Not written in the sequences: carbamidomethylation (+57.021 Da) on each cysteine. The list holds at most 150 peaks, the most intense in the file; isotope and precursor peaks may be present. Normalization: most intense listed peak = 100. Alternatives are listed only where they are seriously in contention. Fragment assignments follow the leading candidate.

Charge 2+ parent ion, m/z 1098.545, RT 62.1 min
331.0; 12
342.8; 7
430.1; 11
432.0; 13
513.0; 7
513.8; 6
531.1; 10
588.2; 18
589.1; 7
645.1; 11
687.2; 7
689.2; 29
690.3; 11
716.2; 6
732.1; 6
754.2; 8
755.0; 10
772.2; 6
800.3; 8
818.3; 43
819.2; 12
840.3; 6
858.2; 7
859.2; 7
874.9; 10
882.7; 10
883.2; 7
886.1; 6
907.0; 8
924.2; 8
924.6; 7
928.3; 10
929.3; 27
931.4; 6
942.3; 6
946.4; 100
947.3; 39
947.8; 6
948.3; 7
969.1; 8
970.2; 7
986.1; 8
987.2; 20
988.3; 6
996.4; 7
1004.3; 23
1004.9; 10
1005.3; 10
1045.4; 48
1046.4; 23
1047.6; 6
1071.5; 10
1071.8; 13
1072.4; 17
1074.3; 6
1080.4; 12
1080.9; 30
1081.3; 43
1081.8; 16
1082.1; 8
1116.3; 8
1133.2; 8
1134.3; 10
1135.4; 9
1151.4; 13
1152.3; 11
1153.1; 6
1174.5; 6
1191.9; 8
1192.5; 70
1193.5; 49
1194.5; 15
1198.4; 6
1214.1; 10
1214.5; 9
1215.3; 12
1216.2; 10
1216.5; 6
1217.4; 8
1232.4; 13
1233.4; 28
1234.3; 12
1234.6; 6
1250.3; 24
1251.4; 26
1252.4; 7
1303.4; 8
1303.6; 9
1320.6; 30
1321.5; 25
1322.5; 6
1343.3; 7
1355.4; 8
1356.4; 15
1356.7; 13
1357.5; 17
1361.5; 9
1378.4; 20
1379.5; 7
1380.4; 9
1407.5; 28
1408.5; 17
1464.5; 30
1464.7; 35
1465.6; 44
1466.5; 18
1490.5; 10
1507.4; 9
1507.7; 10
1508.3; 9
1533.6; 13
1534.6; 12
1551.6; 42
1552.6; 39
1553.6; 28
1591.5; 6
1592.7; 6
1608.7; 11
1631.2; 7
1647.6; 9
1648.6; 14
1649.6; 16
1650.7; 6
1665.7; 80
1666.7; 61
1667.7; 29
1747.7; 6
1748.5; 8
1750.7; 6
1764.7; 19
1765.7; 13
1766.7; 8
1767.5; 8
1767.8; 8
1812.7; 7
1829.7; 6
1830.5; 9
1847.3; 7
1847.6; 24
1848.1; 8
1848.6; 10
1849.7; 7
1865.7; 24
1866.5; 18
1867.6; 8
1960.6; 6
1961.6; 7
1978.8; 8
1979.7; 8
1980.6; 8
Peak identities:
| m/z | ion |
|---|---|
| 331.0 | y3 |
| 430.1 | y4 |
| 432.0 | b4 |
| 513.0 | b5-H2O |
| 531.1 | b5 or y5 |
| 588.2 | y6 |
| 589.1 | y6 isotope |
| 645.1 | b6 |
| 689.2 | y7 |
| 690.3 | y7 isotope |
| 732.1 | b7 |
| 772.2 | b8-NH3 |
| 800.3 | y8-H2O |
| 818.3 | y8 |
| 819.2 | y8 isotope |
| 858.2 | b9-H2O |
| 928.3 | y9-H2O |
| 929.3 | y9-NH3 |
| 946.4 | y9 |
| 947.3 | y9 isotope |
| 986.1 | b10-H2O |
| 987.2 | b10-NH3 |
| 988.3 | b10-NH3 isotope |
| 1004.3 | b10 |
| 1045.4 | y10 |
| 1046.4 | y10 isotope |
| 1133.2 | b11-H2O |
| 1134.3 | b11-NH3 |
| 1135.4 | b11-NH3 isotope |
| 1151.4 | b11 |
| 1152.3 | b11 isotope |
| 1174.5 | y11-H2O |
| 1192.5 | y11 |
| 1193.5 | y11 isotope |
| 1232.4 | b12-H2O |
| 1233.4 | b12-NH3 |
| 1234.3 | b12-NH3 isotope |
| 1250.3 | b12 |
| 1303.6 | y12-NH3 |
| 1320.6 | y12 |
| 1321.5 | y12 isotope |
| 1361.5 | b13-NH3 |
| 1378.4 | b13 |
| 1379.5 | b13 isotope |
| 1407.5 | y13 |
| 1408.5 | y13 isotope |
| 1464.7 | y14 |
| 1490.5 | b14-NH3 |
| 1507.7 | b14 |
| 1533.6 | y15-H2O |
| 1534.6 | y15-H2O isotope |
| 1551.6 | y15 |
| 1552.6 | y15 isotope |
| 1591.5 | b15-NH3 |
| 1592.7 | b15-NH3 isotope |
| 1608.7 | b15 |
| 1647.6 | b16-H2O or y16-H2O |
| 1648.6 | b16-NH3 or y16-NH3 |
| 1665.7 | y16 |
| 1666.7 | y16 isotope |
| 1747.7 | y17-NH3 |
| 1748.5 | b17-H2O |
| 1764.7 | y17 |
| 1765.7 | y17 isotope |
| 1847.6 | b18-H2O |
| 1865.7 | b18 |
| 1866.5 | b18 isotope |
| 1960.6 | b19-H2O |
| 1961.6 | b19-NH3 |
| 1978.8 | b19 |
| 1979.7 | b19 isotope |
Hits: {"STNEVNSGSQFVQETGTVLAK": 0.99}
PTMs: none; Chemical formula: C92H150N26O36; Residues the ladder does not order: S1-E4, G16-T17, A20-K21

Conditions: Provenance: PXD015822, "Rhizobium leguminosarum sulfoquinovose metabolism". Source species: Rhizobium cf. leguminosarum. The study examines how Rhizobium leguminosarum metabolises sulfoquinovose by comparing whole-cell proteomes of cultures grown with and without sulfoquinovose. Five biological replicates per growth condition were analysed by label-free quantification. Conditions of this sample: material: whole cell lysate; treatment: sulfoquinovose. Peptides were generated by digestion with trypsin. The mass spectrometer used was LTQ Orbitrap Elite, with CID as the fragmentation method. MS2 resolution: low (0.5 m/z tolerance).